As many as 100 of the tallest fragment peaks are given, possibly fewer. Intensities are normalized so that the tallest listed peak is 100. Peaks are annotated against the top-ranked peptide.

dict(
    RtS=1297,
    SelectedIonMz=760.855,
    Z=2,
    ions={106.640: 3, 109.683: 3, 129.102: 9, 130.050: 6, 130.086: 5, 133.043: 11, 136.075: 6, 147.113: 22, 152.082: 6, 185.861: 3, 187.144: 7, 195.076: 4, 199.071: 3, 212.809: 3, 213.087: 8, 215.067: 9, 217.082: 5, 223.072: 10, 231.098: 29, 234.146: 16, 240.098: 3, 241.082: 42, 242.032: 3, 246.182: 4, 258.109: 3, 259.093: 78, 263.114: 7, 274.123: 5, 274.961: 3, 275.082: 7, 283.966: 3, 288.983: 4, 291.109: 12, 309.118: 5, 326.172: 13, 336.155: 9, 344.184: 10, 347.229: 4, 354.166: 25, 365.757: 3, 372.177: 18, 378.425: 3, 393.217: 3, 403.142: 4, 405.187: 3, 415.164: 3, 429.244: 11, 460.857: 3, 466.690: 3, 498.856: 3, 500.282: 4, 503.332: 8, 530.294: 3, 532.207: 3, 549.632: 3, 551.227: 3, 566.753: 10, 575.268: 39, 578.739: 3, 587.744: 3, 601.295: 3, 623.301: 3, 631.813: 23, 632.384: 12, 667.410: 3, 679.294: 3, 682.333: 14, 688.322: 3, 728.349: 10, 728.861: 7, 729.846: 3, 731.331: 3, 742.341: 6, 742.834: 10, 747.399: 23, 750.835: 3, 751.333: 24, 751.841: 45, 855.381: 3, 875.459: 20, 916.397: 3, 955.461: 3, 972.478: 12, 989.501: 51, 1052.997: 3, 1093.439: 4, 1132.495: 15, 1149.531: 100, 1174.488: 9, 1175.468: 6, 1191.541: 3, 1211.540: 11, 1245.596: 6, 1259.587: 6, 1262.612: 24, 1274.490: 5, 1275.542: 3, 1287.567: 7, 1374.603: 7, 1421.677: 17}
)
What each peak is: 129.102 = y1-H2O, 130.050 = a1, 130.086 = y1-NH3, 133.043 = Imm-C(cam), 147.113 = y1, 231.098 = a2, 234.146 = y2, 241.082 = b2-H2O, 259.093 = b2, 274.123 = internal IC(cam), 275.082 = internal C(cam)N, 344.184 = a3, 347.229 = y3, 354.166 = b3-H2O, 372.177 = b3, 403.142 = internal C(cam)NQ, 503.332 = y4, 532.207 = b4, 566.753 = y9-NH3++, 575.268 = y9++, 578.739 = b9-H2O++, 587.744 = b9++, 623.301 = y10-NH3++, 631.813 = y10++, 679.294 = b11-NH3++, 682.333 = y11++, 747.399 = y6, 751.841 = precursor-H2O++, 875.459 = y7, 972.478 = y8-NH3, 989.501 = y8, 1132.495 = y9-NH3, 1149.531 = y9, 1174.488 = b9, 1245.596 = y10-NH3, 1262.612 = y10, 1287.567 = b10, 1374.603 = b11
Possible identities:
* (ac)-DTIC(cam)NQDERISK: 0.99
Calculated monoisotopic mass: 1519.6937 Da; Intensity explained: 68%; Bonds covered: 10 of 11; Protein: Coronin-1C (CORO1C, Q9ULV4); Residues: 453-464; Order not fixed by the main ion series: D7-E8

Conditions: Sample source (organism): Homo sapiens. Protease for the digest: trypsin. The fragments were produced by HCD.